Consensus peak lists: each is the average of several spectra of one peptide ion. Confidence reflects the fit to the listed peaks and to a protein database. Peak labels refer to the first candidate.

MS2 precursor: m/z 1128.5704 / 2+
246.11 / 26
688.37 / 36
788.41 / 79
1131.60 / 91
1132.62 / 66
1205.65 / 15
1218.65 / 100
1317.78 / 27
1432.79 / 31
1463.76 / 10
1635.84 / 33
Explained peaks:
a2: 246.11
y7: 788.41
y10: 1131.60
y10 13C: 1132.62
b11-NH3: 1205.65
y11: 1218.65
y12: 1317.78
y15: 1635.84
Interpretation: SWSFLGFNVSPFVTPNSEIK (prob. 0.90)
Mods: none; Chemical formula: C107H154N24O30; Calculated monoisotopic mass: 2255.1263 Da; Matched intensity: 85%; Bonds covered: 5 of 19; Species: Escherichia coli; Order not shown by the fragments: S1-L5, G6-N8, P11-V13, T14-K20

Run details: The origin of the sample is Escherichia coli. Fragmentation = HCD. MS2 resolution: low (0.5 m/z tolerance).